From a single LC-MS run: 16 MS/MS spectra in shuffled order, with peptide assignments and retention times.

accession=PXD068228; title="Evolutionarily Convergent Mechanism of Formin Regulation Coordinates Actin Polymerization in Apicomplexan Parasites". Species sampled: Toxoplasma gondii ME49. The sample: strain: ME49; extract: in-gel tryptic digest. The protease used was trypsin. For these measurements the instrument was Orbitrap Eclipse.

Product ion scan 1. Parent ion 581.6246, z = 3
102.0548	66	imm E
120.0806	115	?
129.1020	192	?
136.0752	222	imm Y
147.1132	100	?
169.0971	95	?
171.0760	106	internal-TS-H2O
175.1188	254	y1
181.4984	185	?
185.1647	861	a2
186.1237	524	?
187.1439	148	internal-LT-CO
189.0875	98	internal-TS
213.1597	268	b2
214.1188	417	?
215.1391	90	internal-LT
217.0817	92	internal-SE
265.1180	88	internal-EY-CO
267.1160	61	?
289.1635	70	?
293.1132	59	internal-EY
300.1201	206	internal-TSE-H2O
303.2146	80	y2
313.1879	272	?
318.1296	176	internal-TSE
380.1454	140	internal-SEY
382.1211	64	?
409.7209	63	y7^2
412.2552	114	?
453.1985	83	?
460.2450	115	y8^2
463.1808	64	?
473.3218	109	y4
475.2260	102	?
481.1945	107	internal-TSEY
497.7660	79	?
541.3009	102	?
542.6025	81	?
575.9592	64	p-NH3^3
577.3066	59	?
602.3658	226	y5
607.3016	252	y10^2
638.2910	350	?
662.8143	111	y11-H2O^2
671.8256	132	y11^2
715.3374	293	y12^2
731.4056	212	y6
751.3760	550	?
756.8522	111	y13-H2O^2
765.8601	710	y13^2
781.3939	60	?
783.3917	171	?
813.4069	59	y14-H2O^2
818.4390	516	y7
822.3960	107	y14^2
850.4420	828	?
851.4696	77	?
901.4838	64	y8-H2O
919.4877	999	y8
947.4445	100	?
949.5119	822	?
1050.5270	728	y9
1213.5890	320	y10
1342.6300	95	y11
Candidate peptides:
1. VLTSEYMTSEEAVKR (confidence 99%)
RT (min): 42.1

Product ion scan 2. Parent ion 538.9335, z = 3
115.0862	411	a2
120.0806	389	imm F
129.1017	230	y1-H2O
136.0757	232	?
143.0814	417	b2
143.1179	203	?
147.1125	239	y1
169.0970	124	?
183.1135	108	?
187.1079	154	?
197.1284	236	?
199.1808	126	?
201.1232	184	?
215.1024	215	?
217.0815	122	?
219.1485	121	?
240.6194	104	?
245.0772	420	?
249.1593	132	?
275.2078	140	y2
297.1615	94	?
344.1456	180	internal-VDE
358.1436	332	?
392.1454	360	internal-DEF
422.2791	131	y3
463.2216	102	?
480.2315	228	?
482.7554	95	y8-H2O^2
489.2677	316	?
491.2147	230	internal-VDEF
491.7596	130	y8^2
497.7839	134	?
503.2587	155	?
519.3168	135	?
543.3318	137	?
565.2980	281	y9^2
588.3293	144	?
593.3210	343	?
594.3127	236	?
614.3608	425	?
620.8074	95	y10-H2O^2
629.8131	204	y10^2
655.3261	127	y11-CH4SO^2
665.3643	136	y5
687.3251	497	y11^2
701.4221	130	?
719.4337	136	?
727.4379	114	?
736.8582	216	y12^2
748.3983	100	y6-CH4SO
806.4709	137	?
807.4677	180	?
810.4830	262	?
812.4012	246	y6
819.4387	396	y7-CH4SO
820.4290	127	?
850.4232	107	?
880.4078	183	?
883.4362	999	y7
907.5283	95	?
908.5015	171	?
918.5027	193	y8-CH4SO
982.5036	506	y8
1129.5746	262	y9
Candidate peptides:
1. AAVDEFVAM[Oxidation]NEFKK (confidence 99%)
Another precursor seems to contribute: DRHALLTSSLSSVVK/3 at m/z 538.31, with 480.2315 -> b4, 519.3168 -> y5, 593.3210 -> b5, 719.4337 -> y7
RT (min): 55.3

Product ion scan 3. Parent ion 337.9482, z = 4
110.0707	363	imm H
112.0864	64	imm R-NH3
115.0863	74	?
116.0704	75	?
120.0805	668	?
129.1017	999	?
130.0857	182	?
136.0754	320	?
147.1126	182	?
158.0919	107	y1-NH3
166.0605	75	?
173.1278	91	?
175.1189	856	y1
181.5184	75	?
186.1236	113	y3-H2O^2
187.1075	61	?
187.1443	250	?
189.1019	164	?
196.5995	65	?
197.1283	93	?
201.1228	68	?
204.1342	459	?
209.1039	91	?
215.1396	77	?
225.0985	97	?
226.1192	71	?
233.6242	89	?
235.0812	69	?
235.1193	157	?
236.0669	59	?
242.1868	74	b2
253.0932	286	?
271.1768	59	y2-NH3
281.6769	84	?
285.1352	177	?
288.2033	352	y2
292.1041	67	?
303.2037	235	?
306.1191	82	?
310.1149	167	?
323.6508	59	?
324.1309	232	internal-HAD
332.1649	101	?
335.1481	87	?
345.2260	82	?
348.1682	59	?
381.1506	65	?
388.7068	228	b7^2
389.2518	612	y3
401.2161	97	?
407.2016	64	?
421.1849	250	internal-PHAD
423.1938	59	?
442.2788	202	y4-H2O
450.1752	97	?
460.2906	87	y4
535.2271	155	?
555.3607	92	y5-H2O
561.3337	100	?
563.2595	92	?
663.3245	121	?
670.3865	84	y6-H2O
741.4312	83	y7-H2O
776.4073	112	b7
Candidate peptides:
1. LKNPHADIATIR (confidence 99%)
RT (min): 21.8

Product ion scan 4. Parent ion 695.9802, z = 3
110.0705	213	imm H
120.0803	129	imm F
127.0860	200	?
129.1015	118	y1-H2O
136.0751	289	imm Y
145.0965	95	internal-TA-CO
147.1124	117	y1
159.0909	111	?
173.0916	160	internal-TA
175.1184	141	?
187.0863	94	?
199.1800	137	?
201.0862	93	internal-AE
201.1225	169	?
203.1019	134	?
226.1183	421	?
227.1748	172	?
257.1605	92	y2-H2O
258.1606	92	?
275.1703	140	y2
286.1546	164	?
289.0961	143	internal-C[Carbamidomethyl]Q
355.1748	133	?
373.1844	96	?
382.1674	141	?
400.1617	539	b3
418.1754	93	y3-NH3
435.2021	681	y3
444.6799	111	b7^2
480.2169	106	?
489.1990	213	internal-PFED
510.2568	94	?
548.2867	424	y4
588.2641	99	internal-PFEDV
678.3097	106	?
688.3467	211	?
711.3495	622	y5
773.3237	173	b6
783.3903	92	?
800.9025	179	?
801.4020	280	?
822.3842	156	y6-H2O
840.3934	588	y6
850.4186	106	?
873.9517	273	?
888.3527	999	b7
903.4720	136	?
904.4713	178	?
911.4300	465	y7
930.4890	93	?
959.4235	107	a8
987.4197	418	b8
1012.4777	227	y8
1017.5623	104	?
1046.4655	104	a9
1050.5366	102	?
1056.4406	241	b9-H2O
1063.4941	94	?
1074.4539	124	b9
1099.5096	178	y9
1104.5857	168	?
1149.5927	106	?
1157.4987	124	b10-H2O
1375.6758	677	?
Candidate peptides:
1. DFHPFEDVSTAEYLC[Carbamidomethyl]QK (confidence 99%)
RT (min): 80.7

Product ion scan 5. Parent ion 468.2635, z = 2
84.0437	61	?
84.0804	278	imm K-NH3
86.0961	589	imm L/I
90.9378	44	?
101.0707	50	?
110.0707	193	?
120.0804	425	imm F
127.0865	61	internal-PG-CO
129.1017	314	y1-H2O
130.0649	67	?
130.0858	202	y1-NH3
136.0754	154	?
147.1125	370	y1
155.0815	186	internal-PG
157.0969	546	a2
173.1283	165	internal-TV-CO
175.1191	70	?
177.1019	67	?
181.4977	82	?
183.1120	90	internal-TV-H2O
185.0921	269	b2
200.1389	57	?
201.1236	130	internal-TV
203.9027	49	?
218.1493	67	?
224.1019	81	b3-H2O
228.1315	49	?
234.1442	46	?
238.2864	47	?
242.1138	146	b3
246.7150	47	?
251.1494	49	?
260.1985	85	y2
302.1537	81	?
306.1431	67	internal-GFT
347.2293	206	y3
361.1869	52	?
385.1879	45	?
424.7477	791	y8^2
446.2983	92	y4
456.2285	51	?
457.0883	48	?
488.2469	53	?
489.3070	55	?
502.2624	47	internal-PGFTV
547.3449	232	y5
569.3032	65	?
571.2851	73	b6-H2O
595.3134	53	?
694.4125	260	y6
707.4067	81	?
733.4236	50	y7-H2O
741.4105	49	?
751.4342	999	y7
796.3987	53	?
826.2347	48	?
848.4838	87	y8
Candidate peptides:
1. SPGFTVSIK (confidence 99%)
RT (min): 49.4

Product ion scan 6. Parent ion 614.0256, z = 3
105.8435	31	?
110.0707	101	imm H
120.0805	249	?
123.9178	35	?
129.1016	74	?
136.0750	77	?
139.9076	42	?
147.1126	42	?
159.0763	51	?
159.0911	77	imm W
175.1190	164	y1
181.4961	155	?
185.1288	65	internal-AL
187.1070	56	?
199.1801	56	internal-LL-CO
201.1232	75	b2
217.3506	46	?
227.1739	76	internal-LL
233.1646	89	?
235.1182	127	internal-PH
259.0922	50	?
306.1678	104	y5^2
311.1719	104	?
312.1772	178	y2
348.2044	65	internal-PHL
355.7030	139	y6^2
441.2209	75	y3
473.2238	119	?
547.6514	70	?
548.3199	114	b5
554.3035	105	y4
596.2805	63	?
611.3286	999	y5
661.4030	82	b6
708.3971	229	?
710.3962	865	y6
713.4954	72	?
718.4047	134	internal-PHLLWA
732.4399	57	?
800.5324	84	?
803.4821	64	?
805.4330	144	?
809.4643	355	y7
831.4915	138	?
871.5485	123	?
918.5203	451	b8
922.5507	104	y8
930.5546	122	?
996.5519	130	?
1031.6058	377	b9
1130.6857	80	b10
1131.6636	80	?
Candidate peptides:
1. LSPHLLWALVVGLEHR (confidence 99%)
RT (min): 104.8

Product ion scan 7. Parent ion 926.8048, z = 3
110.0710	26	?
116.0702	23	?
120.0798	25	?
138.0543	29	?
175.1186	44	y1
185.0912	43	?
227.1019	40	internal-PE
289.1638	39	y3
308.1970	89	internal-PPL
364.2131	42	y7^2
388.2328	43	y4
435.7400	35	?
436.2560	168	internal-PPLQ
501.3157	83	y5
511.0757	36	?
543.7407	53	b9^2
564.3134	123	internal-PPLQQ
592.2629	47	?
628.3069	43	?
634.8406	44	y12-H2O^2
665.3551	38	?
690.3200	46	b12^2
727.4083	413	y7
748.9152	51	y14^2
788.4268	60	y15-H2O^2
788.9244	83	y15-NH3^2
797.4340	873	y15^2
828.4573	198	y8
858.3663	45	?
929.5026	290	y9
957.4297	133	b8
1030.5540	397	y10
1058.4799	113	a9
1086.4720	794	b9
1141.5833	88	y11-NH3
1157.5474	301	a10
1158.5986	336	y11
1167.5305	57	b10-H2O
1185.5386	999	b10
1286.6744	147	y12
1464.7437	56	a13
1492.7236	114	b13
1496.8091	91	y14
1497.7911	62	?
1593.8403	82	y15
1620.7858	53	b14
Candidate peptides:
1. LDDDNRVEEVPPLQQTTTPEIVGGR (confidence 99%)
RT (min): 72.5

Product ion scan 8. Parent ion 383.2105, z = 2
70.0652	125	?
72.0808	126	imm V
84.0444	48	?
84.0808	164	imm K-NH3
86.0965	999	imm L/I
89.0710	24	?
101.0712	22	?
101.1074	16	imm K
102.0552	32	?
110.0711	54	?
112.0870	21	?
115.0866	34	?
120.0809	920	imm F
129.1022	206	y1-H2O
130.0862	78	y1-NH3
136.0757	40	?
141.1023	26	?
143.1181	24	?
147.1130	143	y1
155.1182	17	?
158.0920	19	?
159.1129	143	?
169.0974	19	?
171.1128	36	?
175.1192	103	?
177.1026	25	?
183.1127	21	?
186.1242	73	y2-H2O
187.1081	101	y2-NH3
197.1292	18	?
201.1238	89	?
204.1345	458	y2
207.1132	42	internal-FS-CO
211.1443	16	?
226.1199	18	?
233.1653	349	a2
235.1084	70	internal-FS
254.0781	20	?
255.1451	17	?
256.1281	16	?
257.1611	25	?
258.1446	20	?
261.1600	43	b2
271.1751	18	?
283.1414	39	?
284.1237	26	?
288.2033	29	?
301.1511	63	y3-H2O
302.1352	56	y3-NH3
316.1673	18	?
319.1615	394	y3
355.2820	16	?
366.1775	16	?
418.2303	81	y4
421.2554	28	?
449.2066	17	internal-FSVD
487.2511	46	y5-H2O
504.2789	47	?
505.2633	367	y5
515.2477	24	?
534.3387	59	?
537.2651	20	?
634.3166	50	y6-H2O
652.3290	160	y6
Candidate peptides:
1. LFSVDGK (confidence 99%)
RT (min): 33.8

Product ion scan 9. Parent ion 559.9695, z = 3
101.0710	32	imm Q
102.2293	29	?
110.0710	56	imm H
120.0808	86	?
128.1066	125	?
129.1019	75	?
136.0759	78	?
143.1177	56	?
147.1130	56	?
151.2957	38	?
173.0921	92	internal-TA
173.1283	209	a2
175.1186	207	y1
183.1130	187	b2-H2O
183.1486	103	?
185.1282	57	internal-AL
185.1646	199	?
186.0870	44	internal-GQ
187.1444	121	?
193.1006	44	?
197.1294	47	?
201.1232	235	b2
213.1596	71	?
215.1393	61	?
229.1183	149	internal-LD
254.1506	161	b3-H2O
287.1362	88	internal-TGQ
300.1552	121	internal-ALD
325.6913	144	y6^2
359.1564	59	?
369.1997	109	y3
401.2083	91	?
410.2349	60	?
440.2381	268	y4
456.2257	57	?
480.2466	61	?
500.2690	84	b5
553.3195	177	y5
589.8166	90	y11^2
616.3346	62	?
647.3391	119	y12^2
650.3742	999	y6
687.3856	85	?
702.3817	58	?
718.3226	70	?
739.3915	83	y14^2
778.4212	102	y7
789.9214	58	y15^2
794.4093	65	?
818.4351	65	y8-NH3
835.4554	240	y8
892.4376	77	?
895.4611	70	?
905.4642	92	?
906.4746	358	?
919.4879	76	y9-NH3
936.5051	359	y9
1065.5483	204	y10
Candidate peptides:
1. VTALDLETGQPIAGHR (confidence 99%)
RT (min): 55.3

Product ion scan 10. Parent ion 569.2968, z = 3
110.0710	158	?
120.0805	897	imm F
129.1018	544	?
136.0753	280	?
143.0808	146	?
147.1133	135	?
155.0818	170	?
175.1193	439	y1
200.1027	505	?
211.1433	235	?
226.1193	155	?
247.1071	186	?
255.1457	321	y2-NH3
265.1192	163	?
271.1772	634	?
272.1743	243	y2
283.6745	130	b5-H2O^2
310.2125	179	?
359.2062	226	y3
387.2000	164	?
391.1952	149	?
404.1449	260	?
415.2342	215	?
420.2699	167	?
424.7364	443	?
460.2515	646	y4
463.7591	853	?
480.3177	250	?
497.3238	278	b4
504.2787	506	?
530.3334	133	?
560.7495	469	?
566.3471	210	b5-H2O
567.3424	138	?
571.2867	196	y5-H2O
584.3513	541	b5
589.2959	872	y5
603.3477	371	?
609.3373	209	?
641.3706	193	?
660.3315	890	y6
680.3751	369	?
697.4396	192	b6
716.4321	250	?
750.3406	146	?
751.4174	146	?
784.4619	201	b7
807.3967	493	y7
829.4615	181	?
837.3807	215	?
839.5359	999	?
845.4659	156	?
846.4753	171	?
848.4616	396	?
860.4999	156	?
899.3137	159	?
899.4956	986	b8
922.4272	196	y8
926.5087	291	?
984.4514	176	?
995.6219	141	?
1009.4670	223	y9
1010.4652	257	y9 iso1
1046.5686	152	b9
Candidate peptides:
1. RLVQSLSDFAETSPR (confidence 90%)
RT (min): 59.1

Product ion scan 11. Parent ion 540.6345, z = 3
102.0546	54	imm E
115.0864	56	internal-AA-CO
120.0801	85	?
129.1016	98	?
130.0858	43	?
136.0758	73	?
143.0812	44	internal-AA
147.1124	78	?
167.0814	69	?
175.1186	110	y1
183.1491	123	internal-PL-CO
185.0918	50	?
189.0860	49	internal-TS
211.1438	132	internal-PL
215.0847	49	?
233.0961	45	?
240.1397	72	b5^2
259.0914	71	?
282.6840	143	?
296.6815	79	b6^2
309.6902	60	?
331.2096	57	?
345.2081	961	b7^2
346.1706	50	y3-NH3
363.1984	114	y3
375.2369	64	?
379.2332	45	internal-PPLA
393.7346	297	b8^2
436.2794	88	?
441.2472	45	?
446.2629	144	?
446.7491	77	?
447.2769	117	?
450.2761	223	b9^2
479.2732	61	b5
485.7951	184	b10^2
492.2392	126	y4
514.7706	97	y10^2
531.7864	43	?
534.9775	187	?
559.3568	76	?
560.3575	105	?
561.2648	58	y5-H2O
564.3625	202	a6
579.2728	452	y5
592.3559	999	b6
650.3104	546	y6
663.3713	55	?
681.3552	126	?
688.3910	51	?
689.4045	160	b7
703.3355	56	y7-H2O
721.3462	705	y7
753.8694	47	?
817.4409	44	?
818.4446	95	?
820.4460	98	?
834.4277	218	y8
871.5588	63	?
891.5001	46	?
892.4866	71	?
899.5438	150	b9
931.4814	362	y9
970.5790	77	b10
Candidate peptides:
1. AGPRPLPPLAASETSR (confidence 99%)
RT (min): 39.3

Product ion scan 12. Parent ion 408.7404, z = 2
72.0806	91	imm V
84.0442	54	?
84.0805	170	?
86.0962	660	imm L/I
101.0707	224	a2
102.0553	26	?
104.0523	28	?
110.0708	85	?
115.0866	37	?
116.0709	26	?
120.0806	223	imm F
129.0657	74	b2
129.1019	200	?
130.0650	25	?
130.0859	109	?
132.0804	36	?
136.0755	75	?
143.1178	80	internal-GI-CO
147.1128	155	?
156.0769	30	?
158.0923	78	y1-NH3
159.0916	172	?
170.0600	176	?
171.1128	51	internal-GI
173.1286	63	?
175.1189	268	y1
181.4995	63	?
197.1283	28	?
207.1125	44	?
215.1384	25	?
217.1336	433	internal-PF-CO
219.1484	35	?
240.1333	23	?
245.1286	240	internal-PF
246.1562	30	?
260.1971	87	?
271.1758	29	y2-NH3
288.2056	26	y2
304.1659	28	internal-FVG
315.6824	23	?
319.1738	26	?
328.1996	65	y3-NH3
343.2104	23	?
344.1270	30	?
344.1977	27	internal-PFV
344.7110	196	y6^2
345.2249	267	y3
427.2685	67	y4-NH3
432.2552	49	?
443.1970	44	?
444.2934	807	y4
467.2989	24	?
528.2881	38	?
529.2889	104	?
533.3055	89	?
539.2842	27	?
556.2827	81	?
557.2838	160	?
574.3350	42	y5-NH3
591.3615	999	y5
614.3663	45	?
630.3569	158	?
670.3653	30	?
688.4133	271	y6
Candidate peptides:
1. GAPFVGIR (confidence 99%)
RT (min): 44.0

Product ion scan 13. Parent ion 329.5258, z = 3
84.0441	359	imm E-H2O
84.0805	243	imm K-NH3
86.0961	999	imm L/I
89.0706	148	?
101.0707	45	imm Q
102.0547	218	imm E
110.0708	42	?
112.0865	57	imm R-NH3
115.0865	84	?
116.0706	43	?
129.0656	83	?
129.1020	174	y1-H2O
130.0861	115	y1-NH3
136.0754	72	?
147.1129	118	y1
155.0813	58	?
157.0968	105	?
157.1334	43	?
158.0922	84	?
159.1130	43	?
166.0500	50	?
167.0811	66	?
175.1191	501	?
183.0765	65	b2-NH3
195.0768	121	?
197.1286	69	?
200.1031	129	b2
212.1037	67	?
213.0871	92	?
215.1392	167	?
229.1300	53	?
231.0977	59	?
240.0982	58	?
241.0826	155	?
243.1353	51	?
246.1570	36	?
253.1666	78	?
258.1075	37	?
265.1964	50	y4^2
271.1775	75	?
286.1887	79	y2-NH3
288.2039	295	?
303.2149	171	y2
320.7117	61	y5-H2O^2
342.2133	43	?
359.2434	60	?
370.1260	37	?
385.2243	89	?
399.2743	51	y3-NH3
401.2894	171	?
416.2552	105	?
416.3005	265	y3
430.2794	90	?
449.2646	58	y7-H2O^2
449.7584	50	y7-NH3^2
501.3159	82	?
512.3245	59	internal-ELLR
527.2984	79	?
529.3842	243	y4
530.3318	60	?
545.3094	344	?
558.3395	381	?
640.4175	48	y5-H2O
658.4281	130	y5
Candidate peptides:
1. AQEELLRK (confidence 99%)
RT (min): 14.9

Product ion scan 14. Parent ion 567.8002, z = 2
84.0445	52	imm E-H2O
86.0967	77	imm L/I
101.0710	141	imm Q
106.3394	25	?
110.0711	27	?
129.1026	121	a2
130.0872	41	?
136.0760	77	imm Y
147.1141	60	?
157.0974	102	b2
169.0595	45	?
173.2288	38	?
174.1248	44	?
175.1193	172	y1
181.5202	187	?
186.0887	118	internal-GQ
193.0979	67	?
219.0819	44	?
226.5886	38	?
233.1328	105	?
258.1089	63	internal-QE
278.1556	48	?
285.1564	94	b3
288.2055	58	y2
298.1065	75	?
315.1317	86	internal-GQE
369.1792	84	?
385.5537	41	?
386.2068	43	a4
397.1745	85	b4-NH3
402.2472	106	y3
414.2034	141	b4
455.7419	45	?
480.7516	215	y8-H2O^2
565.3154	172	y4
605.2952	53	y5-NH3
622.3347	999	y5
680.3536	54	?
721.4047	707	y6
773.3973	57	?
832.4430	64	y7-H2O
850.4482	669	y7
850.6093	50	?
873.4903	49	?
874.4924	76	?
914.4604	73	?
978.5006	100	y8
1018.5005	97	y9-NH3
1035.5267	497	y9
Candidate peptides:
1. VGQEVGYNIR (confidence 99%)
RT (min): 32.9

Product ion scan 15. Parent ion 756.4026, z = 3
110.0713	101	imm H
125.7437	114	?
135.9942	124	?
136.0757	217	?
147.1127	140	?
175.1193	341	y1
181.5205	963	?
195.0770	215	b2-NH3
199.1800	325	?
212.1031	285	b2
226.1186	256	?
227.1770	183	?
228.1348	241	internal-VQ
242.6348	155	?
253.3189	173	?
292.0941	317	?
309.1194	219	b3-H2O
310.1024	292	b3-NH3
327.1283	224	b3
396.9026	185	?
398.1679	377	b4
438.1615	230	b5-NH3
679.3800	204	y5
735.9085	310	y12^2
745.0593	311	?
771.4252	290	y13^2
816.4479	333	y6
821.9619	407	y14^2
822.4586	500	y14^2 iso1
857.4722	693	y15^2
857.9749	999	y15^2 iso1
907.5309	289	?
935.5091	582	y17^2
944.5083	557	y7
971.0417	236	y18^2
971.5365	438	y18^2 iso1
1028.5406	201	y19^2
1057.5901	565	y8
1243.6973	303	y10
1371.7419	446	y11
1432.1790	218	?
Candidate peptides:
1. NPDAGVATAVQSVIQHQTFKR (confidence 99%)
RT (min): 73.7

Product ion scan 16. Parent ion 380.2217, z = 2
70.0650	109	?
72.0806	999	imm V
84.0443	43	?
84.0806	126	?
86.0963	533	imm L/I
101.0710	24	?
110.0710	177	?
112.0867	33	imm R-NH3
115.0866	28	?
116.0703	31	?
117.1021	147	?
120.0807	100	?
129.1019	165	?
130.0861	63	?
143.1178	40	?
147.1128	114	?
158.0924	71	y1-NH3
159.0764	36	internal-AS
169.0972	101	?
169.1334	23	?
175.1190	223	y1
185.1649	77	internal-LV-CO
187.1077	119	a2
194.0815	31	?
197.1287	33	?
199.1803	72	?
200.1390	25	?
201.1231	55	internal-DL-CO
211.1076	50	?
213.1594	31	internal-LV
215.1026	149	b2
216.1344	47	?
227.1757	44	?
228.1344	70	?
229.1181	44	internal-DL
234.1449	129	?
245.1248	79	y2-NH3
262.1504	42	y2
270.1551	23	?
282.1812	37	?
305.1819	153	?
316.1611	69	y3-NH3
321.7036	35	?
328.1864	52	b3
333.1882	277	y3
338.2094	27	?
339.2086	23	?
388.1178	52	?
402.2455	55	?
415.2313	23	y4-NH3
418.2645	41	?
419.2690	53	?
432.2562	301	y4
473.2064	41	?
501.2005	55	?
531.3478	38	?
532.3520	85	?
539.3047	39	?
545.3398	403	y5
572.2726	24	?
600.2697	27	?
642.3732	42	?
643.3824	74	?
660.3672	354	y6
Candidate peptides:
1. VDLVASR (confidence 99%)
RT (min): 21.6